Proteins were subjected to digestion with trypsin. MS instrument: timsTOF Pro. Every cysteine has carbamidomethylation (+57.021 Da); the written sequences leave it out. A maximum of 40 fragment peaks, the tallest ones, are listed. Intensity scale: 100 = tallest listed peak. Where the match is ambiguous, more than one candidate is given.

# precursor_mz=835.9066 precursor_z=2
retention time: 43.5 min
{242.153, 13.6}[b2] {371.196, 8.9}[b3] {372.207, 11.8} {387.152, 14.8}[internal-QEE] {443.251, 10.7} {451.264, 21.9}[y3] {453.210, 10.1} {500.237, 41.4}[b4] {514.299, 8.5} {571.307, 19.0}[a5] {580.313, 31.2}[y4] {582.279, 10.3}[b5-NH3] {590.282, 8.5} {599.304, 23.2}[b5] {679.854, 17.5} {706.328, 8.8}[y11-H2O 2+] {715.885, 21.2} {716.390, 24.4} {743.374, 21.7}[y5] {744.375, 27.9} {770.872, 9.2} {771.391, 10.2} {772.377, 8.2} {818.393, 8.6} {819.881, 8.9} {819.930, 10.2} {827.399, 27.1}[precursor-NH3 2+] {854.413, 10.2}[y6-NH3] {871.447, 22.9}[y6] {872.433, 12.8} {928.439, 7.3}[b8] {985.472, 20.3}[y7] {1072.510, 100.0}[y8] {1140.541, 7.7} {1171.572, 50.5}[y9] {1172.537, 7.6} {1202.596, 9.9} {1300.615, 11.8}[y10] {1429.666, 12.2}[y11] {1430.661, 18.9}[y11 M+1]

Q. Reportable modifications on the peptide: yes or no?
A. None.

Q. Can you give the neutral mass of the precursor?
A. 1669.799 Da, where the mass equals 2 times (m/z − 1.00728).

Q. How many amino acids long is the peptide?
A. The peptide has 13 residues.

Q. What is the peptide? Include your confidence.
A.
1. LQEEVSNQYELYR - 0.99

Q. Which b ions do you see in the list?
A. b2, b3, b4, b5 and b8.

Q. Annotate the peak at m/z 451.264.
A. The m/z 451.264 peak is y3, meaning the last 3 residues (LYR), charge 1+.

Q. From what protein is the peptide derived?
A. IST1 homolog (EDS130_LOCUS3913, A0A813RKB8, Adineta ricciae), residues 646 to 658 (not unique: other genes encoding it, 2).